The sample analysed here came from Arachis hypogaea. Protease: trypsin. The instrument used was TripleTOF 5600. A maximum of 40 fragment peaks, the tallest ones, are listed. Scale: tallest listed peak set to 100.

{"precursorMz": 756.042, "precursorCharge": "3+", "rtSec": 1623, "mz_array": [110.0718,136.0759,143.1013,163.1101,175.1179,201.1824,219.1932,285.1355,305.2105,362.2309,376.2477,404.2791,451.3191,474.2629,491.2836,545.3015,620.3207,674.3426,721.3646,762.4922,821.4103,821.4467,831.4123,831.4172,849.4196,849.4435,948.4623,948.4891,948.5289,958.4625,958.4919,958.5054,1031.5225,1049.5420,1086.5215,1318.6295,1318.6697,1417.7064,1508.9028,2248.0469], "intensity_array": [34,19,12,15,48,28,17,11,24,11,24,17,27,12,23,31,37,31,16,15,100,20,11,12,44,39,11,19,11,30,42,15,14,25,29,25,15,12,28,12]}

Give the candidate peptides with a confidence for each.
[+304.2054]-GEETQVTMQHFEAAIDR
Reliability: very high, 99%

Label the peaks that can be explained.
175.1179 -> y1; 474.2629 -> y4; 545.3015 -> y5; 674.3426 -> y6; 821.4103 -> y7; 958.4625 -> y8; 1086.5215 -> y9; 1318.6295 -> y11; 1417.7064 -> y12; 362.2309 -> b1; 491.2836 -> b2; 620.3207 -> b3; 721.3646 -> b4; 849.4196 -> b5; 948.4891 -> b6; 1049.5420 -> b7; 831.4172 -> b5-H2O; 1031.5225 -> b7-H2O; 285.1355 -> internal HF; 110.0718 -> H immonium; 305.2105 -> whole tag

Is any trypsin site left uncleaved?
No.